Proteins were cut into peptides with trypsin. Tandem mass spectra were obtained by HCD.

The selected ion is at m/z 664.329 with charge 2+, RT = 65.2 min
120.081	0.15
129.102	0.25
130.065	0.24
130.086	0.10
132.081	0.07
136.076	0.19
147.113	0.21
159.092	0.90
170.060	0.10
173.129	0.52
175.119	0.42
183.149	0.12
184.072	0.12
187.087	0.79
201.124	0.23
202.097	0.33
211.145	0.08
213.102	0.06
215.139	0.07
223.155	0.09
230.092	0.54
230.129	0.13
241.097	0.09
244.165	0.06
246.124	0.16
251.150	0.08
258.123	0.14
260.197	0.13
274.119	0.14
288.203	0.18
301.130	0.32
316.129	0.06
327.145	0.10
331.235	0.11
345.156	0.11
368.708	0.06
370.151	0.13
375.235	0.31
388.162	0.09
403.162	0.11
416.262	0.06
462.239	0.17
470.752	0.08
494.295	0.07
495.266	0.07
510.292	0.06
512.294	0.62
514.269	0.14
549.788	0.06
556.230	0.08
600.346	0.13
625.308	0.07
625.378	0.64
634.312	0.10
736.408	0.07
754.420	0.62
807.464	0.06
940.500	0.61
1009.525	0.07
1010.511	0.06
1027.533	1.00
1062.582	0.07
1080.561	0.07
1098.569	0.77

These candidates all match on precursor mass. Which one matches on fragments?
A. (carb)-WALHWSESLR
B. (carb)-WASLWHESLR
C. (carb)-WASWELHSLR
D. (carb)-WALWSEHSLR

Answer: C
In terms of matched b and y ions, the counts are 9 for A, 12 for B, 15 for C and 10 for D.

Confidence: very strong
Peak labels: 159.092: Imm-W, 173.129: SL-CO internal, 175.119: y1, 201.124: SL internal, 202.097: a1, 223.155: LH-CO internal, 230.092: b1, 246.124: SW-CO internal, 251.150: LH internal, 274.119: SW internal, 288.203: y2, 301.130: b2, 316.129: WE internal, 327.145: ASW-H2O internal, 345.156: ASW internal, 368.708: y6-H2O^2, 370.151: b3-H2O, 375.235: y3, 388.162: b3, 403.162: SWE internal, 462.239: y7-NH3^2, 470.752: y7^2, 495.266: y4-NH3, 512.294: y4, 514.269: y8^2, 549.788: y9^2, 556.230: b4-H2O, 625.378: y5, 736.408: y6-H2O, 754.420: y6, 940.500: y7, 1009.525: y8-H2O, 1010.511: y8-NH3, 1027.533: y8, 1080.561: y9-H2O, 1098.569: y9